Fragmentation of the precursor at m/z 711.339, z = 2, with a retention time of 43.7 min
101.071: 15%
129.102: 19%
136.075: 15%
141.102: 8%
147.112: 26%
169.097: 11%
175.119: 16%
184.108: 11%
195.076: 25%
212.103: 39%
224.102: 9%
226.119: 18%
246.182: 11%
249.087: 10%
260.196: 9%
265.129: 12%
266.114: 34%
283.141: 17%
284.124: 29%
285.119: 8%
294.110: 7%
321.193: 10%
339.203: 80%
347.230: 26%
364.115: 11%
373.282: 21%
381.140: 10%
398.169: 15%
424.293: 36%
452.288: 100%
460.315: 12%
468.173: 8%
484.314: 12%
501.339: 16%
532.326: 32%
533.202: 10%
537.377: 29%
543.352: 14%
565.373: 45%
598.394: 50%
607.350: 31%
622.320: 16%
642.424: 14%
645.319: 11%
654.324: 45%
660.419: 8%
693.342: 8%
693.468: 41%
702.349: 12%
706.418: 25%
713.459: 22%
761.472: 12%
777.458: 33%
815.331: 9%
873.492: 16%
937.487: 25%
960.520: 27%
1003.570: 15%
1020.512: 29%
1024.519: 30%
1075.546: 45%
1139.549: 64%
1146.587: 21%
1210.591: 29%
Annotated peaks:
y1 +K: 147.112
y2 +V: 246.182
y3 +T: 347.230
y4 +I: 460.315
y5 +M(+15.99): 607.350
y6 +V: 706.418
y7 +A: 777.458
y8 +C(+57.02): 937.487
y9 +S: 1024.519
y10 +D: 1139.549
y11 +A: 1210.591
y12(2+) +P: 654.324
b2 +NP: 212.103
b3 +A: 283.141
b4 +D: 398.169
b8: 815.331
y1-18: 129.102
y5-64: 543.352
y6-64: 642.424
y7-64: 713.459
y8-64: 873.492
y9-64: 960.520
y10-64: 1075.546
y11-64: 1146.587
y12-64(2+): 622.320
y12-18(2+): 645.319
b2-17: 195.076
b3-18: 265.129
b3-17: 266.114
b4-17: 381.140
b5-17: 468.173
a2: 184.108
int(PAD): 284.124
Candidates:
* NPADSC(+57.02)AVM(+15.99)ITVK, 0.99
Mods: carbamidomethylation on C6 and oxidation on M9
Molecular formula: C58H100N16O21S2
Theoretical neutral mass: 1420.6690 Da
Intensity explained: 52%
Protein: SAG-related sequence SRS44 (SRS44, S8EZL1)
Position in protein: 946-958
Measured neutral mass: 1420.663 Da
Order taken from the database: none

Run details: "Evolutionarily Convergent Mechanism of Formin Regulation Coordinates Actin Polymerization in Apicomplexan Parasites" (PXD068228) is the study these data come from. Sample source (organism): Toxoplasma gondii ME49. Recorded for this sample: strain: ME49; extract: in-gel tryptic digest. Protease used: trypsin. These spectra were measured on Orbitrap Eclipse.